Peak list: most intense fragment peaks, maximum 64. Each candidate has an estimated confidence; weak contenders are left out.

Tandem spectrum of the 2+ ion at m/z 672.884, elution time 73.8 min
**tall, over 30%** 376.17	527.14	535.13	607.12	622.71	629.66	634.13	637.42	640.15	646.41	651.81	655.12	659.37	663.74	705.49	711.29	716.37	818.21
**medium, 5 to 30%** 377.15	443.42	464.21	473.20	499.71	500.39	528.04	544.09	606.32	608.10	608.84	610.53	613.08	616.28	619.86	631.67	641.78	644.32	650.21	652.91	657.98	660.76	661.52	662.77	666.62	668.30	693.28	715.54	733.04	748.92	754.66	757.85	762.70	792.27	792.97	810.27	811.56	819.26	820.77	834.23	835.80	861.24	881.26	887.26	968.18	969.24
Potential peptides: {"(tmt)-FSAVALC(triox)K(tmt)": 0.90}
Molecular formula: C54[13C]8H103N11[15N]2O17S; Calculated mass: 1343.7525 Da; Explained intensity: 40%; Cleavages seen: 6 of 7; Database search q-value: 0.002; Protein: Ubiquitin carboxyl-terminal hydrolase isozyme L1 (Uchl1, Q9R0P9); Taxon: Mus musculus; Neutral mass: 1343.753 Da; Order not fixed by the main ion series: F1-S2
Assigned peaks:
y1	376.17
b2	464.21
y2	527.14
y2 13C	528.04
b3	535.13
a4	606.32
b4-H2O	616.28
b4	634.13
y3	640.15
precursor-H2O 2+	663.74
y4	711.29
y5	810.27
b6	818.21
b6 13C	819.26
y6	881.26

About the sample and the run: The sample analysed here came from Mus musculus. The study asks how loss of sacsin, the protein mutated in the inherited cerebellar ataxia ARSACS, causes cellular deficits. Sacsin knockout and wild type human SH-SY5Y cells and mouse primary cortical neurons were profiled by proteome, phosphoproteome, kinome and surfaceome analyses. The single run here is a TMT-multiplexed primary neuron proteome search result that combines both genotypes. Proteins were digested with trypsin. The spectra were recorded with CID fragmentation. Expect fragment mass errors of up to 0.5 m/z.